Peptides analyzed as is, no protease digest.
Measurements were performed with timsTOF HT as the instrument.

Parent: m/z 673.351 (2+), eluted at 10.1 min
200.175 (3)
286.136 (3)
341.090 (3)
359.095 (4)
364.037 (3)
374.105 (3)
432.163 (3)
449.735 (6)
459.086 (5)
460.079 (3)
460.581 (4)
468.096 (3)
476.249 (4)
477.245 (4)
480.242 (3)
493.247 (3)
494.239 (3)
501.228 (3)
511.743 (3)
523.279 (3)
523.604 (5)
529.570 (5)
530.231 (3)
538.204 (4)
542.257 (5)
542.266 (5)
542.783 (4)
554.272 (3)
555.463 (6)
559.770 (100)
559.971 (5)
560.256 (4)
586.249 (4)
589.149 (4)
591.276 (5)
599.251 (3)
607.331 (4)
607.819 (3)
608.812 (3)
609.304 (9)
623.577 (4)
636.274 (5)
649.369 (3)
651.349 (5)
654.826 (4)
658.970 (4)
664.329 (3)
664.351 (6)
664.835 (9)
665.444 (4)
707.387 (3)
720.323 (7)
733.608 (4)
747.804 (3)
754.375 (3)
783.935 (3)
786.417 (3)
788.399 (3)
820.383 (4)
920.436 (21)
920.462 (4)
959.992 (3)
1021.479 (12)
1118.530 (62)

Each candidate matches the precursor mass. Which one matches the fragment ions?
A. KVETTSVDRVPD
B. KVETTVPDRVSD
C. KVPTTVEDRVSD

C
The b and y ion matches total 3 for A, 5 for B and 8 for C.

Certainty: 0.99
Annotated peaks:
200.175,a2
476.249,y4
559.770,y10 2+
591.276,y5
609.304,y11 2+
664.351,precursor-H2O 2+
664.835,precursor-NH3 2+
720.323,y6
920.436,y8
1021.479,y9
1118.530,y10